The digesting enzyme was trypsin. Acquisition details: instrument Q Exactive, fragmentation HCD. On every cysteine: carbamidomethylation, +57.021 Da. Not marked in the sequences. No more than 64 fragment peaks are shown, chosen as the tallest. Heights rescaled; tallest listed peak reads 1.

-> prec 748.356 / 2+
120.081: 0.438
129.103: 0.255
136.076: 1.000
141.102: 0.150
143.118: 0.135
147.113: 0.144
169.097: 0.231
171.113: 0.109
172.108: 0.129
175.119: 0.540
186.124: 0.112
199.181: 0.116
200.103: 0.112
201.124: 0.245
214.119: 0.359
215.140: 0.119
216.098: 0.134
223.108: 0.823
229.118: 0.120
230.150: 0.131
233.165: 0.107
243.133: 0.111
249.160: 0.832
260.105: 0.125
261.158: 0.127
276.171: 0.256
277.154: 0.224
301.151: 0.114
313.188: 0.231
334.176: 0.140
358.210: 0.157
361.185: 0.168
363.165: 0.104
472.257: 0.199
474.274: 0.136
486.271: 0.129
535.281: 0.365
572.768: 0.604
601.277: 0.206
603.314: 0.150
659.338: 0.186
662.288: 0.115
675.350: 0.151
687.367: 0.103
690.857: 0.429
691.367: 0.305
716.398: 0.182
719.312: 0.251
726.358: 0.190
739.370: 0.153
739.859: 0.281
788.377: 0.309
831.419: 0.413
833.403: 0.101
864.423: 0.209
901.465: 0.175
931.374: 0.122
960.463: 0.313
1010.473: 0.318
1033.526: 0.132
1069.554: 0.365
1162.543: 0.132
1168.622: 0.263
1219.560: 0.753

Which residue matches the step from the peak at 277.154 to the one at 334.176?
The distance between the peaks is 57.022, which fits the residue mass of glycine (G), 57.021.

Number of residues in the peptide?
It has 12 residues.

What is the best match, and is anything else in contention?
LYGW[Oxidation]EDLELGER 0.90

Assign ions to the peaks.
175.12 -> y1 +R | 361.19 -> y3 +GE | 474.27 -> y4 +L | 603.31 -> y5 +E | 716.40 -> y6 +L | 831.42 -> y7 +D | 960.46 -> y8 +E | 1162.54 -> y9 +W[Oxidation] | 1219.56 -> y10 +G | 277.15 -> b2 +LY | 334.18 -> b3 +G | 572.77 -> y9-H2O^2 | 601.28 -> y10-H2O^2 | 249.16 -> a2 | 136.08 -> imm. Y

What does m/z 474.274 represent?
The m/z 474.274 peak is y4, meaning the last 4 residues (LGER), charge 1+.

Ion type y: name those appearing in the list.
y1, y3, y4, y5, y6, y7, y8, y9 and y10.